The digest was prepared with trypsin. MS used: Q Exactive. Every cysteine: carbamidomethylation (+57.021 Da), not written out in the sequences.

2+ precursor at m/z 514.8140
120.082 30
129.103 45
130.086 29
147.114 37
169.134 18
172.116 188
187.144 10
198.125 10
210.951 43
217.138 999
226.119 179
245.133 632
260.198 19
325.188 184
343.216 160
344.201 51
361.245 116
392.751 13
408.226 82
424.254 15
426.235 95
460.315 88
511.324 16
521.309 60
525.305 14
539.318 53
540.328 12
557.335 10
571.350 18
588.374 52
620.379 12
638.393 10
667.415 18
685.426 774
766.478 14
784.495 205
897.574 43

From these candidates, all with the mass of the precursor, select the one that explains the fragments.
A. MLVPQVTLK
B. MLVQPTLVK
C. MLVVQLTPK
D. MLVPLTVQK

Option A. Matched b and y ions by option: 12 for A, 9 for B, 8 for C and 9 for D.

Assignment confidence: 0.99
Peak annotations: 129.103 y1-H2O, 130.086 y1-NH3, 147.114 y1, 198.125 int(PQ-CO), 217.138 a2, 226.119 int(PQ), 245.133 b2, 260.198 y2, 325.188 int(VPQ), 343.216 y6++, 344.201 b3, 361.245 y3, 392.751 y7++, 424.254 int(VPQV), 426.235 int(PQVT), 460.315 y4, 539.318 int(PQVTL), 571.350 y5-NH3, 588.374 y5, 667.415 y6-H2O, 685.426 y6, 766.478 y7-H2O, 784.495 y7, 897.574 y8